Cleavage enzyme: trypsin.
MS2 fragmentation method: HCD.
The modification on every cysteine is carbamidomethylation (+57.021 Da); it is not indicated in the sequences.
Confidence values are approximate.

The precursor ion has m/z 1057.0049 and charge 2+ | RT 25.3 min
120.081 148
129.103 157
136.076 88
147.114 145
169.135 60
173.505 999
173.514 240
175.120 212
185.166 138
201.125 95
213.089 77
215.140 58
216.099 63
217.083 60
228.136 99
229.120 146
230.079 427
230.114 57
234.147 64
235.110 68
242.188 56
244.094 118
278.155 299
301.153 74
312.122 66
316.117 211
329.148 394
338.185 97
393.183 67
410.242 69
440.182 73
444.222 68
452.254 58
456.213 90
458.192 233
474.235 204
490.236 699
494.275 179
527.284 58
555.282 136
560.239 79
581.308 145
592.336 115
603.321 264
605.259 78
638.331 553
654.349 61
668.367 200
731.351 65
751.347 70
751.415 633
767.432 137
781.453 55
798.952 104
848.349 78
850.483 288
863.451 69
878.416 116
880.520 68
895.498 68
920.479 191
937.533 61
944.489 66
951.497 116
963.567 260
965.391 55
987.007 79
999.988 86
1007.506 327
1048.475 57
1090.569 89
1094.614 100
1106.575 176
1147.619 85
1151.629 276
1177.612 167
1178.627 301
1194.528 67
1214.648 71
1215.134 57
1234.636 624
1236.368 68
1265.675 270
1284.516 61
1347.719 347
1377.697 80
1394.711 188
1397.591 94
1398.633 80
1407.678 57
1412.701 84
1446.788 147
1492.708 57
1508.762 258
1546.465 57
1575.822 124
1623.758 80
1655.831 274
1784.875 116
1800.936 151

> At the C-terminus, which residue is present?
R, arginine.

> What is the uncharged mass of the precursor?
Multiplying (m/z − 1.00728) by 2 gives a neutral mass of 2111.995 Da.

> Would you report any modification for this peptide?
No.

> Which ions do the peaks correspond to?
{"175.120": "y1", "338.185": "y2", "494.275": "y4", "581.308": "y5", "638.331": "y6", "751.415": "y7", "850.483": "y8", "963.567": "y9", "1094.614": "y10", "1151.629": "y11", "1265.675": "y12", "1394.711": "y13", "1508.762": "y14", "1655.831": "y15", "1784.875": "y16", "999.988": "y18^2", "230.079": "b2", "329.148": "b3", "458.192": "b4", "605.259": "b5", "848.349": "b7", "1377.697": "y13-NH3", "312.122": "b3-NH3", "440.182": "b4-H2O", "301.153": "a3", "490.236": "int VEFN", "120.081": "imm(F)", "136.076": "imm(Y)"}

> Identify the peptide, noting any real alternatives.
  NDVEFNENGMLVLGSGVYR: 0.90

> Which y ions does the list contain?
y1, y2, y4, y5, y6, y7, y8, y9, y10, y11, y12, y13, y14, y15, y16 and y18.

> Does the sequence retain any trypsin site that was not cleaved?
No.

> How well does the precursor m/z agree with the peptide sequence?
The calculated m/z is 1057.0046, so the error is +0.3 ppm.

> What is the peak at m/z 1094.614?
Ion: y10. m/z: 1094.614. Corresponds to the last 10 residues (MLVLGSGVYR), charge 1+.